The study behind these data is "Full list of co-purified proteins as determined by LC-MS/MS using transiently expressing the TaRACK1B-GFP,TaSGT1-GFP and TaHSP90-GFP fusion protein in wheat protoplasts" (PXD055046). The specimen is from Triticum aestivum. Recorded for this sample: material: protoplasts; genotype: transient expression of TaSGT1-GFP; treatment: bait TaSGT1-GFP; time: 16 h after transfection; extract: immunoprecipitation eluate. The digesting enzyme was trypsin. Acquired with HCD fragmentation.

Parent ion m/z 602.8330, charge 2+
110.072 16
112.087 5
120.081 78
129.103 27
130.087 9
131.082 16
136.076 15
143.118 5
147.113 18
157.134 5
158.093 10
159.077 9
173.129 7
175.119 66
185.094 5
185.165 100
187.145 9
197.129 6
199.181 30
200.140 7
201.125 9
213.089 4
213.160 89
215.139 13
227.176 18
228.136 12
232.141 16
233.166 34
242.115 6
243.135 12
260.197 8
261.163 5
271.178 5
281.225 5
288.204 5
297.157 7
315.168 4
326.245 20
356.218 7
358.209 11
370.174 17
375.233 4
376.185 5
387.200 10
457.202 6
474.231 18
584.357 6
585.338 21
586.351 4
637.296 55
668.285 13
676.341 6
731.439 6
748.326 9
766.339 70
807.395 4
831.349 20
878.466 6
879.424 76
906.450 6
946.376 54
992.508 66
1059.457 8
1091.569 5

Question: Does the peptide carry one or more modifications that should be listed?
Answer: Modifications to report: none.

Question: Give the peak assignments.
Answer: 175.119 y1; 387.200 y3; 474.231 y4; 637.296 y5; 766.339 y6; 879.424 y7; 992.508 y8; 1091.569 y9; 213.160 b2; 326.245 b3; 731.439 b6; 158.093 y1-NH3; 370.174 y3-NH3; 457.202 y4-NH3; 748.326 y6-H2O; 185.165 a2; 185.094 int. SP; 199.181 int. IL-CO; 213.089 int. PD; 215.139 int. LE-CO; 227.176 int. IL; 243.135 int. LE; 356.218 int. ILE; 112.087 immonium R-NH3; 136.076 immonium Y

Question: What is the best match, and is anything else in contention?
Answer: LVILEYSPDR (confident, 99%)